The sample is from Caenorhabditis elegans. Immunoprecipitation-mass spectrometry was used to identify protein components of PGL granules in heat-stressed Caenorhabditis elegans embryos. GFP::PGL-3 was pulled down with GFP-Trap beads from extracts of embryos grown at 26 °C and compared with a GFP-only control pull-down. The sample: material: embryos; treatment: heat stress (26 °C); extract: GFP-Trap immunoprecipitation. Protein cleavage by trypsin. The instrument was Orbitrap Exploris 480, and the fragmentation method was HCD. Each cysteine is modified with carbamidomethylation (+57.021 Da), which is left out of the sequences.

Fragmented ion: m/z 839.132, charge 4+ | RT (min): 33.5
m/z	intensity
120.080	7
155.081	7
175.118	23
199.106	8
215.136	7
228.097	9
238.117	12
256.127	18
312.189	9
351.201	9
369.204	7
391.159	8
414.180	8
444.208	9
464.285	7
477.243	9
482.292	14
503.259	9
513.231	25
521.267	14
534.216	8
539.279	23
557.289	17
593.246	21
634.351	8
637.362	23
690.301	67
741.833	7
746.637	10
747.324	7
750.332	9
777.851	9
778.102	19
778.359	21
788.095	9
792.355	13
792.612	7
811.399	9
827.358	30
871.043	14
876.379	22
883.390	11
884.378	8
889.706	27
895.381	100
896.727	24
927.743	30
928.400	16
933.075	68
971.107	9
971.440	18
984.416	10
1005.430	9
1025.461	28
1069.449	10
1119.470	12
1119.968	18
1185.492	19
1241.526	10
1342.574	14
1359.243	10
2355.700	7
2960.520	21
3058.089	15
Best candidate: STGPTLIGFNQTQNEHENTVCPTHPESSDR
Chance of being right: 0.90
Modifications: only the fixed ones
Calculated monoisotopic mass: 3352.5015 Da
Explained intensity: 65%
Neutral mass: 3352.499 Da
Peaks accounted for: imm F = 120.080 | int GP = 155.081 | y1 = 175.118 | int PT = 199.106 | int TL = 215.136 | b3-H2O = 228.097 | int TGP-H2O = 238.117 | int TGP = 256.127 | int PTL = 312.189 | y7^2 = 414.180 | b5 = 444.208 | int PTLIG = 482.292 | y9^2 = 513.231 | b6-H2O = 539.279 | b6 = 557.289 | y5 = 593.246 | y6 = 690.301 | y19^3 = 746.637 | y13^2 = 750.332 | y27^4 = 777.851 | y27^4 iso1 = 778.102 | y27^4 iso2 = 778.359 | y7 = 827.358 | y22^3 = 876.379 | y15^2 = 883.390 | y23^3 = 895.381 | y8 = 928.400 | y24^3 = 933.075 | y9 = 1025.461 | y19^2 = 1119.470 | y19^2 iso1 = 1119.968 | y10 = 1185.492 | y23^2 = 1342.574